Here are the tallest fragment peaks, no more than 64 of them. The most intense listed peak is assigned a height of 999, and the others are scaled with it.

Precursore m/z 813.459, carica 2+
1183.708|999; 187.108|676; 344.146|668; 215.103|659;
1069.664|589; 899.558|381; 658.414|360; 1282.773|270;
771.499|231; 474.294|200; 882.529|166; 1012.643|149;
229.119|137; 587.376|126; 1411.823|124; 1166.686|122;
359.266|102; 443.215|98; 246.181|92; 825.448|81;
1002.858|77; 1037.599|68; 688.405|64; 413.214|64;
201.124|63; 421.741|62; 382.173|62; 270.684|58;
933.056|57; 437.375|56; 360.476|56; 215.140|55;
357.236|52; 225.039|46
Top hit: DVEVNGLQIALDLVK, confident, 99%
Chemical formula: C72H124N18O24
Intensity explained: 89%
Backbone bonds with an ion: 12 of 14
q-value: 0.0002
From protein: Exportin-1 (CRM1, P30822)
Position in protein: 899-913
Labelled peaks:
y2+ 246.181
y3+ 359.266
y4+ 474.294
y5+ 587.376
y6+ 658.414
y7+ 771.499
y8+ 899.558
y9+ 1012.643
y10+ 1069.664
y11+ 1183.708
y12+ 1282.773
y13+ 1411.823
b2+ 215.103
b3+ 344.146
b4+ 443.215
y8-NH3+ 882.529
y11-NH3+ 1166.686
a2+ 187.108
int VE-CO 201.124
int VE 229.119
int NGLQ 413.214

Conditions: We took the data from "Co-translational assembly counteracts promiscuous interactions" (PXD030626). Material from Saccharomyces cerevisiae was analysed. Sample conditions: material: affinity pull-down eluate. The protease used was trypsin. Recorded on Orbitrap Fusion Lumos. Multiply charged fragments may be listed at their singly charged m/z, since the data were charge-deconvoluted.